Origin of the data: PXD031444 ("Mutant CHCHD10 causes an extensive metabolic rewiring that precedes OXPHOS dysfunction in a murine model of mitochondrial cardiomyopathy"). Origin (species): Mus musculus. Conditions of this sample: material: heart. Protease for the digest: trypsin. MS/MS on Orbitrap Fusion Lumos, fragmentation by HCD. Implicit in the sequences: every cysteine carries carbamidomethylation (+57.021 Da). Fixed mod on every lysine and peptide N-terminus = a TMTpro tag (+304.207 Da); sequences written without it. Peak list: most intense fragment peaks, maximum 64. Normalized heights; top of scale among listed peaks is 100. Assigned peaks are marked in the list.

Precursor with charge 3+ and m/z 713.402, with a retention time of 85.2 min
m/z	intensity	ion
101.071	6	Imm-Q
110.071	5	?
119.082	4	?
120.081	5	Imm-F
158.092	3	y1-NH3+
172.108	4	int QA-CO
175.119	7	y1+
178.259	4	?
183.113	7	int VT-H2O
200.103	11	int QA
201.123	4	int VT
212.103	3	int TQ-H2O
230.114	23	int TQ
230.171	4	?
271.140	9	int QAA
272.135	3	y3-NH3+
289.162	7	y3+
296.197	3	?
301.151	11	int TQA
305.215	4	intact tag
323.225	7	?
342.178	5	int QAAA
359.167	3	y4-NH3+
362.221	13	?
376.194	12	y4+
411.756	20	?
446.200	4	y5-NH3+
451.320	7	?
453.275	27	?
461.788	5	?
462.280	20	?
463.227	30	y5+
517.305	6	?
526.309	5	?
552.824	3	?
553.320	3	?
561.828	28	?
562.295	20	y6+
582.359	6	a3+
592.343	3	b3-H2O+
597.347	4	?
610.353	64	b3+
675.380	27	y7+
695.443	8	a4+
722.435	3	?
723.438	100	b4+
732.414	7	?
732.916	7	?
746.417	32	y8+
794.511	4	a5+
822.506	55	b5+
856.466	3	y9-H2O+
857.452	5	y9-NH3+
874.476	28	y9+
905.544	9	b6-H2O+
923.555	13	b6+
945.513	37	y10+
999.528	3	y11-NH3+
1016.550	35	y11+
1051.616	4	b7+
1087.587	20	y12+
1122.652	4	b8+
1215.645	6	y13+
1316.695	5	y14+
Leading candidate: GTFLVTQAAAQALVSSGGR
Probability: 0.99
Modified residues: only the fixed ones
Elemental formula: C87[13C]7H157N25[15N]2O29
Intensity explained: 78%
From protein: (3R)-3-hydroxyacyl-CoA dehydrogenase (Hsd17b8, P50171)
Species: Mus musculus
Measured neutral mass: 2137.184 Da